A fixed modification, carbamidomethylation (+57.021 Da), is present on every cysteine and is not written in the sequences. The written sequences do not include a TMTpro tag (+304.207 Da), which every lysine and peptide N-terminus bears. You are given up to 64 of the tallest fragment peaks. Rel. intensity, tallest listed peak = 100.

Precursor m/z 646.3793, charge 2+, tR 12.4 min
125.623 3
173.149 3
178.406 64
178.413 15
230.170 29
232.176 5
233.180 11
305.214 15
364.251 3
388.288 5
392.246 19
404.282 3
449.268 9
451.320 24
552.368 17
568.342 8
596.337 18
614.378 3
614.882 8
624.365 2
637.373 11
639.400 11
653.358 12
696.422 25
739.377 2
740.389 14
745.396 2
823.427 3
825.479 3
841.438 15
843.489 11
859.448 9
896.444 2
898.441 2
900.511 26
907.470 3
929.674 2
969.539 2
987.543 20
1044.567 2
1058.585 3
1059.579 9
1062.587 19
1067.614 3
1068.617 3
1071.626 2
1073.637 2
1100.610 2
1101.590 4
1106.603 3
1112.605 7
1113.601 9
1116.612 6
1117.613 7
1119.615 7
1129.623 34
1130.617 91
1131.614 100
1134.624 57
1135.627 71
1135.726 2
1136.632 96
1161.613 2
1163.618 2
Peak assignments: 451.320 is y1 +K, 552.368 is y2 +T, 639.400 is y3 +S, 696.422 is y4 +G, 843.489 is y5 +F, 900.511 is y6 +G, 392.246 is b1 +S, 449.268 is b2 +G, 596.337 is b3 +F, 653.358 is b4 +G, 740.389 is b5 +S, 841.438 is b6 +T, 825.479 is y5-H2O, 823.427 is b6-H2O, 364.251 is a1, 568.342 is a3, 637.373 is precursor-H2O++, 305.214 is whole tag
Match: SGFGSTK
Estimated probability: 0.99
Modified residues: only the fixed ones | Molecular formula: C45[13C]14H96N10[15N]4O17 | Calculated monoisotopic mass: 1290.7429 Da | Explained intensity: 25% | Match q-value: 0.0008 | Neutral mass: 1290.744 Da | Residues whose order the peaks leave open: none

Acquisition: The sample is from Homo sapiens. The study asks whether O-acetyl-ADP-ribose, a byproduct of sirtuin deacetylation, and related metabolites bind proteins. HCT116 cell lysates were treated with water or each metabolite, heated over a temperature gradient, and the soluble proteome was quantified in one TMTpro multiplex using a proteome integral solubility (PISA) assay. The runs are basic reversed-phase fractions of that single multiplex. Experimental condition: strain: HCT116; material: cell lysate; extract: soluble fraction after 48-58 °C heat gradient; multiplexed treatments: water control, O-acetyl-ADP-ribose, ADP-ribose, nicotinamide, NAD, AMP (1 mM each). Protein digestion was performed with trypsin. Acquired on Orbitrap Fusion Lumos with HCD.